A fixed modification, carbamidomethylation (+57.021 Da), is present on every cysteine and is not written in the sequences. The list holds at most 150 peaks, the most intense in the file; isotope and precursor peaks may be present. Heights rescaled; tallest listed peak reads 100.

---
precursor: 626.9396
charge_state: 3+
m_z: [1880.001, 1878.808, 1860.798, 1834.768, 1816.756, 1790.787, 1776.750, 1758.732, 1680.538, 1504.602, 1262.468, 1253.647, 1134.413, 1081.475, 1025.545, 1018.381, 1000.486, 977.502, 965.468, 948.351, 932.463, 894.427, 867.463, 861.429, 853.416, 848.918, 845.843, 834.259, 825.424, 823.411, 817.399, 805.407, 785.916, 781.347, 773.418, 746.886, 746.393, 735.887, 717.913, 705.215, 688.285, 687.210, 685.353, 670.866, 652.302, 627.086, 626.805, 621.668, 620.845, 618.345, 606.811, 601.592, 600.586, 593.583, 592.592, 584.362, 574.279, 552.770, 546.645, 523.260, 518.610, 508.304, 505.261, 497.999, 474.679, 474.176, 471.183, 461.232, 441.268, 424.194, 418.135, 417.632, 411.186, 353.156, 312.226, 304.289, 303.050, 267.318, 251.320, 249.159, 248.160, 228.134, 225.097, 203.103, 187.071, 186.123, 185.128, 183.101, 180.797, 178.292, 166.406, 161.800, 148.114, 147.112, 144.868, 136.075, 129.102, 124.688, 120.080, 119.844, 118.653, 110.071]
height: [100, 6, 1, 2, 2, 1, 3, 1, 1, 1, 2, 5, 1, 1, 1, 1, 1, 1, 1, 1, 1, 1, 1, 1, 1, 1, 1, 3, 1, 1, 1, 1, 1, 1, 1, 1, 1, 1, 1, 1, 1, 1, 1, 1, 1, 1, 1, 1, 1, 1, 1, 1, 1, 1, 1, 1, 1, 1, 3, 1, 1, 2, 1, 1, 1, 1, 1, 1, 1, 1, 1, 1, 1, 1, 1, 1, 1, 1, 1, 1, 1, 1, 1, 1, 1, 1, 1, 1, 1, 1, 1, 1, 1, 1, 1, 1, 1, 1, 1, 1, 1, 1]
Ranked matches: unidentified

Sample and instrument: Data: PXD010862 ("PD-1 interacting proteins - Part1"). The sample material stems from Mus musculus. Conditions of this sample: material: CD4+ effector T cells; extract: Strep-Tactin affinity purification of PD-1 complexes. Peptides were produced with trypsin as the protease. Data acquired on Orbitrap Fusion Lumos. Peaks come from MaxQuant's processed lists, in which most multiply charged fragments are given as 1+.